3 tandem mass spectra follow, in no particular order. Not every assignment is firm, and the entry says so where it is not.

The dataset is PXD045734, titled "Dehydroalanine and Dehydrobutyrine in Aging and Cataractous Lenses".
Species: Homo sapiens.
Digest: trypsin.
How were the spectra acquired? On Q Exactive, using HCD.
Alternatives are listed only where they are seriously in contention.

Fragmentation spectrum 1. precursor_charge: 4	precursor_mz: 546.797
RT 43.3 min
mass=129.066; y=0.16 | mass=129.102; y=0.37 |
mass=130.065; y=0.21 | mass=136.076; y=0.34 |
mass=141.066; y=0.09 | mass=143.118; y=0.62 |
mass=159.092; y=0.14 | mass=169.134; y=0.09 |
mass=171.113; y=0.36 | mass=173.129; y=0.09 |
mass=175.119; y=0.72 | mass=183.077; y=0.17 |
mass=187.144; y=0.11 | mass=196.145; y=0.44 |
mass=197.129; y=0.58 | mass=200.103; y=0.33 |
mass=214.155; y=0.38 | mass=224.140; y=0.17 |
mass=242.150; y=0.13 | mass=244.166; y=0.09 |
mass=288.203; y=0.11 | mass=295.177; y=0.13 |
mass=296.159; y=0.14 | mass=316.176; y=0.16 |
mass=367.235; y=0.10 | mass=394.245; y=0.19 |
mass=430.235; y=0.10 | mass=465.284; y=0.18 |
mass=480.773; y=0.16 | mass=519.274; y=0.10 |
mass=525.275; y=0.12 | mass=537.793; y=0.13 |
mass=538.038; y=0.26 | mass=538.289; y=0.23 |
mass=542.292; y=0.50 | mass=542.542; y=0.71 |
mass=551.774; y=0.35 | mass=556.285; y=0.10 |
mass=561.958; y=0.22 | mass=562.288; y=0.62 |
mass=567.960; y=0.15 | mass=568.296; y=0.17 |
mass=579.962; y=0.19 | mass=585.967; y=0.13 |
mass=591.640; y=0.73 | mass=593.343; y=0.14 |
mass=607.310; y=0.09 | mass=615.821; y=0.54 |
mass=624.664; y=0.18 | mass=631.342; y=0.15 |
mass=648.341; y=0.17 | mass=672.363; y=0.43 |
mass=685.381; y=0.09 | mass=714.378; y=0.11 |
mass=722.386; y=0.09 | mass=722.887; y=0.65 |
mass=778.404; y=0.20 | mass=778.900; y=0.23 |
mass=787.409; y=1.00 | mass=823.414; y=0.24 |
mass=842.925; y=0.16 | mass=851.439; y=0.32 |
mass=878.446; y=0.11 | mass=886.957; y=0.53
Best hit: QLAVAQQ(+0.98)TLKNELDRYHR
ID confidence: high
Modifications: deamidation on Q7 | Bond coverage: 12 of 17 | Protein: Filensin (BFSP1, Q12934)
Peak assignments: 136.076 imm. Y, 143.118 internal AV-CO, 171.113 internal AV, 175.119 y1, 200.103 internal AQ, 214.155 a2, 224.140 b2-H2O, 242.150 b2, 295.177 b3-H2O, 296.159 b3-NH3, 316.176 y4++, 394.245 b4-H2O, 430.235 y6++, 465.284 b5-H2O, 525.275 y12+++, 542.292 precursor-H2O++++, 542.542 precursor-NH3++++, 551.774 y8++, 567.960 y13+++, 568.296 y13+++ isotope, 591.640 y14+++, 593.343 b6-H2O, 607.310 y9-NH3++, 615.821 y9++, 624.664 y15+++, 631.342 y4, 648.341 y16+++, 672.363 y10++, 714.378 y11-NH3++, 722.386 b7-H2O, 722.887 y11++, 778.404 y12-H2O++, 778.900 y12-NH3++, 787.409 y12++, 842.925 y13-NH3++, 851.439 y13++, 878.446 y14-NH3++, 886.957 y14++

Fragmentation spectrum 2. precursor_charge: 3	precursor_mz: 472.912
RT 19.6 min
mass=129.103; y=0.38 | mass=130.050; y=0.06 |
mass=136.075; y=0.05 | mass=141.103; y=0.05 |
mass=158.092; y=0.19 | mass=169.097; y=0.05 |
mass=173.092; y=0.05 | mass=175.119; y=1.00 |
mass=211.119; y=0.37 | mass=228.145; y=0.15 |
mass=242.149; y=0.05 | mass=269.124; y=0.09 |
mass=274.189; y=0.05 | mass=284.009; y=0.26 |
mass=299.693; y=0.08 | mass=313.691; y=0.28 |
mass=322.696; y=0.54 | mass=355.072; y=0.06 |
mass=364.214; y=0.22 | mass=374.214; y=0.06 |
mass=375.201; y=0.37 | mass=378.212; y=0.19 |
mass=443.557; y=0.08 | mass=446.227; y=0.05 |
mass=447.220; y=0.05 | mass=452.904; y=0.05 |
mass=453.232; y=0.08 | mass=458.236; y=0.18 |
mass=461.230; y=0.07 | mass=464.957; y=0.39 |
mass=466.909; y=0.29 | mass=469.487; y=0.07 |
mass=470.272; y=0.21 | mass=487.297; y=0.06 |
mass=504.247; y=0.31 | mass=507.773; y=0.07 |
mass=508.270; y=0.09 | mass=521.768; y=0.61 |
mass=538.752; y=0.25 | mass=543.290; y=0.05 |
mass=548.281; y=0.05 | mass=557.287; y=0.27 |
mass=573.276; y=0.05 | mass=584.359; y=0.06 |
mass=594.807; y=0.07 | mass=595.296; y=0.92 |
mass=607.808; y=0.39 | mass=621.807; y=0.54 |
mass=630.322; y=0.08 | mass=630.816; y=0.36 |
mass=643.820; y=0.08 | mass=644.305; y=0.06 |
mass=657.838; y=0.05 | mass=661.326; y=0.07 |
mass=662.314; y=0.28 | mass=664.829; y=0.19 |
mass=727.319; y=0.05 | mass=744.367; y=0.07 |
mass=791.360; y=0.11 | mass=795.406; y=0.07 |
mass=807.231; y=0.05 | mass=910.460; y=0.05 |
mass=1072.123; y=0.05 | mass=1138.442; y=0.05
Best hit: ARLERQ(+0.98)GTEAQ(+0.98)R
ID confidence: high
Modifications: deamidation on Q6 and deamidation on Q11 | Bond coverage: 9 of 11 | Protein: Filensin (BFSP1, Q12934)
Peak assignments: 158.092 y1-NH3, 175.119 y1, 211.119 b2-NH3, 228.145 b2, 313.691 b5++, 375.201 y3, 378.212 b6++, 466.909 precursor-H2O+++, 470.272 b4, 504.247 y4, 521.768 b9++, 538.752 y9++, 548.281 b10-H2O++, 557.287 b10++, 595.296 y10++, 621.807 b11++, 644.305 y6-H2O, 662.314 y6, 664.829 y11-NH3++, 791.360 y7, 795.406 b7-NH3

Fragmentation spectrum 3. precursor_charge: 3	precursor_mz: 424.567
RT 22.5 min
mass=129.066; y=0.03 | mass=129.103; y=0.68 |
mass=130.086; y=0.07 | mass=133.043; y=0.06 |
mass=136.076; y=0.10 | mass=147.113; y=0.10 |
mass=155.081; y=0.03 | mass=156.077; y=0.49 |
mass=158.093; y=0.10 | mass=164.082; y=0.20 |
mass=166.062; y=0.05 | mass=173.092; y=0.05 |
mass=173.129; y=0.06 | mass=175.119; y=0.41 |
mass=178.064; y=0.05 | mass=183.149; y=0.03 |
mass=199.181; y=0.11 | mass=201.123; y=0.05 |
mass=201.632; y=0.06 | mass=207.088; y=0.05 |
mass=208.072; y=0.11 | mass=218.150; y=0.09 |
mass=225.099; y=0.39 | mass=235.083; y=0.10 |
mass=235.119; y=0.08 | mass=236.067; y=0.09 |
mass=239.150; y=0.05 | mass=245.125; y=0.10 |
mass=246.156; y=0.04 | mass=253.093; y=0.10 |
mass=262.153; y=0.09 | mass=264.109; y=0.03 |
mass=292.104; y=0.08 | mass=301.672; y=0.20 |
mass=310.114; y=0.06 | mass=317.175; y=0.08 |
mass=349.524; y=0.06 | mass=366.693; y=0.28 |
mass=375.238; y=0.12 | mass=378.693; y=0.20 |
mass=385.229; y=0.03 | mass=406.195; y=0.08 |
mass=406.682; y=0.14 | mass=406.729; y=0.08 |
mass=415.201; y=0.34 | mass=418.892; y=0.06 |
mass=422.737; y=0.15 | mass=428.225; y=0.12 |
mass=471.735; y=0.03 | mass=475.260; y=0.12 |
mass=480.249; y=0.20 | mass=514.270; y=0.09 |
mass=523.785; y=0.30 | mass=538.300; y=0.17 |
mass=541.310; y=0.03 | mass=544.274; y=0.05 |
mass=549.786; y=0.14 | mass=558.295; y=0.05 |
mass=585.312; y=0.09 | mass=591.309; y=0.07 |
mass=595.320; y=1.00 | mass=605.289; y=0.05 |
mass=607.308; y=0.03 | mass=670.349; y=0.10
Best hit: (+57.02)-VRDLEAERAR
ID confidence: low
Not ruled out: VRD(+57.02)LEAERAR (very low)
Peak assignments (top candidate): 129.103 a1, 158.093 y1-NH3, 175.119 y1, 201.632 y3++, 246.156 y2, 262.153 b4-H2O++, 301.672 y5++, 385.229 y3-NH3, 418.892 precursor-NH3+++, 422.737 y7++, 428.225 b3, 471.735 y8-NH3++, 480.249 y8++, 514.270 y4-NH3, 541.310 b4, 549.786 y9-NH3++, 558.295 y9++, 585.312 y5-NH3, 670.349 b5